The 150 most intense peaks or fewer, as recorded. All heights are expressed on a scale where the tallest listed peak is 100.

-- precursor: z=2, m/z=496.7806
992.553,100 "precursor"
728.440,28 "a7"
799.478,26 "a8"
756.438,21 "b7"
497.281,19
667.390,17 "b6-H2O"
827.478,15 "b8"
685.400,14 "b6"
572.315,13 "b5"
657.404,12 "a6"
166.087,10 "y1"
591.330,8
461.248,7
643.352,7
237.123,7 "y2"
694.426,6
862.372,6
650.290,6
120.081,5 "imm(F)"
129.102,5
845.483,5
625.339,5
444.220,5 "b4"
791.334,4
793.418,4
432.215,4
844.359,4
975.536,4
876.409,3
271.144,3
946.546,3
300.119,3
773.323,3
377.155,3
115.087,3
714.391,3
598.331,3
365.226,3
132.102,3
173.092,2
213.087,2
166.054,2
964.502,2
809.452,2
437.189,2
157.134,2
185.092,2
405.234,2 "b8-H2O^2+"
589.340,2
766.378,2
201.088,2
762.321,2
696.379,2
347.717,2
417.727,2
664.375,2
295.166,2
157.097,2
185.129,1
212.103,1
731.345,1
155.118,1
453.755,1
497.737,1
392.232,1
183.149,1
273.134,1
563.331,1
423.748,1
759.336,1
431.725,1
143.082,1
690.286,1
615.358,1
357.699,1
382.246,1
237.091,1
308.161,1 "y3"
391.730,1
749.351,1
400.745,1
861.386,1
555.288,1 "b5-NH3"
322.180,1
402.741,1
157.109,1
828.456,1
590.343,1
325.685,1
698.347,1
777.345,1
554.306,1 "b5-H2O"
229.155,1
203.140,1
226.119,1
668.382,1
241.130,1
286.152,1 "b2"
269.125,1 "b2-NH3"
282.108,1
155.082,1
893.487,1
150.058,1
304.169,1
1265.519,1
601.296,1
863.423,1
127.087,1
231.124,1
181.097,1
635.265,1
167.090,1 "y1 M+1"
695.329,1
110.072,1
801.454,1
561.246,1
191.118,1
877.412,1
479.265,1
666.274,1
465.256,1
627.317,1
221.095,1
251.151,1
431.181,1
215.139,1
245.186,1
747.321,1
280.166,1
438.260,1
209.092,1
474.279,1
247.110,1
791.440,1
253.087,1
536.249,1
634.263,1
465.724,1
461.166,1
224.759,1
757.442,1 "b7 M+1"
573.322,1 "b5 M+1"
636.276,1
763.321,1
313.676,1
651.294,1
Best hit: REASKIAAF, probability 0.99
Mass error: +1.6 ppm
Cleavages seen: 6 of 8
Source protein: Lysine-specific histone demethylase 2 (KDM1B, Q8NB78)
Protein's organism: Homo sapiens
Residues whose order the peaks leave open: R1-E2, A3-S4
Likely co-fragmented peptide: SPDPSKHLL (2+), giving y1 132.10, b2 185.09, y2 245.19, b3 300.12, y3 382.25, y6 694.43, y7 809.45

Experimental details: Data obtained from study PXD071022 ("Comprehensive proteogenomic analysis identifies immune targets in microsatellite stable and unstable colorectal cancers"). Taxonomy: Homo sapiens. Conditions of this sample: material: primary tumor tissue (large intestine); clinical group: colorectal adenocarcinoma; extract: HLA class I peptides (W6/32 immunoprecipitation). Protease: none. Instrument | Orbitrap Ascend.